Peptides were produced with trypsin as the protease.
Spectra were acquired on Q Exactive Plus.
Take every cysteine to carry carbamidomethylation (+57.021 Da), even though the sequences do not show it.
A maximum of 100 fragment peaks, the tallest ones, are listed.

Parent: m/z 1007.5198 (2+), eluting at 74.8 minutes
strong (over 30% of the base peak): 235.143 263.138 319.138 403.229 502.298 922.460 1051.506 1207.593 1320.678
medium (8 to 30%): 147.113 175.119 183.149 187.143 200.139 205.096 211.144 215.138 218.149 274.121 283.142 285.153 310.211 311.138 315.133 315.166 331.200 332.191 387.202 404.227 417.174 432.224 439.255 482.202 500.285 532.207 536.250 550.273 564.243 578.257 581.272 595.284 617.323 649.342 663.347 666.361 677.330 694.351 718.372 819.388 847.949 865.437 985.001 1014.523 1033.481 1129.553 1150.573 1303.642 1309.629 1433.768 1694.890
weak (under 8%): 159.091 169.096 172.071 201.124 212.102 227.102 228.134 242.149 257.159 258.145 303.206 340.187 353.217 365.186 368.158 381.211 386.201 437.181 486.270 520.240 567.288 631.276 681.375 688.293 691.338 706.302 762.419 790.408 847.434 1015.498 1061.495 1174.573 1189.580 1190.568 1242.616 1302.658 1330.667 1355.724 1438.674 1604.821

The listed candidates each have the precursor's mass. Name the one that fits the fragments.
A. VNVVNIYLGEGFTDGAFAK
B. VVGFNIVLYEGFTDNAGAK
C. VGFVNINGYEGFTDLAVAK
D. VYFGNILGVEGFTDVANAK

Answer: D

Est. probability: 99%
Annotation: 1207.593 [y12], 1320.678 [y13], 922.460 [y9], 403.229 [y4], 1051.506 [y10], 263.138 [b2], 235.143 [a2], 502.298 [y5], 319.138 [internal-FGN], 564.243 [b5-NH3], 332.191 [y3], 694.351 [b6], 718.372 [y7], 432.224 [internal-FGNI], 285.153 [internal-GNI], 677.330 [b6-NH3], 1150.573 [y11], 617.323 [y6], 581.272 [b5], 1433.768 [y14], 666.361 [a6], 147.113 [y1], 482.202 [internal-YFGN], 865.437 [y8], 283.142 [internal-YF-CO], 200.139 [y2-H2O], 315.166 [y3-NH3], 311.138 [internal-YF], 218.149 [y2], 1303.642 [y13-NH3], 205.096 [internal-FG], 1604.821 [y16], 1189.580 [y12-H2O], 228.134 [internal-NI], 172.071 [internal-GN], 368.158 [internal-YFG], 386.201 [y4-NH3], 1302.658 [y13-H2O], 201.124 [y2-NH3], 847.434 [b8-NH3], 1190.568 [y12-NH3], 790.408 [b7-NH3]